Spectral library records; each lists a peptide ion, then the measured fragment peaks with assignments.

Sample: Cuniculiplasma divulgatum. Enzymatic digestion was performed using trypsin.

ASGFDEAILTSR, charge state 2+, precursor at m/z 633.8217
198.085 2 b3-H2O
262.148 2 y2
316.113 1 internal-DEA
320.122 1
335.170 3
363.194 5
476.283 11 y4
554.788 1 y10++
589.368 10 y5
623.048 1
660.405 13 y6
663.848 2
667.347 2
678.276 1 b7
780.424 3
789.451 11 y7
904.478 25 y8
906.478 2
1051.549 2 y9
1108.568 10 y10
1150.617 2
1266.633 100 precursor
ID confidence: 99%

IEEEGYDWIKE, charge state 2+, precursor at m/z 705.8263
215.135 5 a2
243.131 5 b2
276.153 5 y2
372.173 2 b3
575.322 2 y4
624.809 1
690.340 2 y5
691.704 3
707.829 2
720.344 2
726.049 5
726.715 4
732.785 1
748.677 2
1039.481 3 y8
1135.510 2 b9
1136.505 2 b9 13C
1168.524 15 y9
1297.569 5 y10
1410.645 100 precursor
ID confidence: 99%